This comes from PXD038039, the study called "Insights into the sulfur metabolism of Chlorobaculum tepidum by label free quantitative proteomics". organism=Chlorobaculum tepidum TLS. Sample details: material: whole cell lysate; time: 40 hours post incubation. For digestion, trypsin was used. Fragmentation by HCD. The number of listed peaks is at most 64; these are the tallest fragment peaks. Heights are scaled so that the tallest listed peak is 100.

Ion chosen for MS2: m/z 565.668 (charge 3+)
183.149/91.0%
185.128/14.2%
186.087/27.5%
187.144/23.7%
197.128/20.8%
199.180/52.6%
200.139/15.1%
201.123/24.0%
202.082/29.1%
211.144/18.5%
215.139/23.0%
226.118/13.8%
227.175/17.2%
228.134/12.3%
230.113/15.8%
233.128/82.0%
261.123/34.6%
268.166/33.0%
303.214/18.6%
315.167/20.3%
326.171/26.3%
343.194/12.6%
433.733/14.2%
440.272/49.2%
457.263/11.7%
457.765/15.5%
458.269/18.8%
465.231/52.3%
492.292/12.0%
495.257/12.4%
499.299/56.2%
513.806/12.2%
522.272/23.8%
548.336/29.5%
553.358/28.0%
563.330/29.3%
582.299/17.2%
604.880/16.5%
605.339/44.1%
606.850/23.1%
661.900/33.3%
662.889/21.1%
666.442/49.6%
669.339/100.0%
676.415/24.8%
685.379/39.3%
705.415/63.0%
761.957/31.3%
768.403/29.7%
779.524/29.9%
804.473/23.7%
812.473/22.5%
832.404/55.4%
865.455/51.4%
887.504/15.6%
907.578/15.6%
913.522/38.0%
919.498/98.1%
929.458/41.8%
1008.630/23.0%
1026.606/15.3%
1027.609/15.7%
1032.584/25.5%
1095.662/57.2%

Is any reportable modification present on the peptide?
No.

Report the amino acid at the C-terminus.
R, that is, arginine.

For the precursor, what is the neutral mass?
(m/z − 1.00728) × 3 = 1693.982 Da.

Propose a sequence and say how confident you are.
ATLSNLSTQLLIHKR [99%]

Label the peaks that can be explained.
268.166 -> b3-H2O, 303.214 -> y2, 315.167 -> int LSN, 440.272 -> y3, 548.336 -> y9++, 553.358 -> y4, 604.880 -> y10++, 661.900 -> y11++, 666.442 -> y5, 705.415 -> y12++, 761.957 -> y13++, 779.524 -> y6, 812.473 -> y14++, 907.578 -> y7, 1008.630 -> y8, 1095.662 -> y9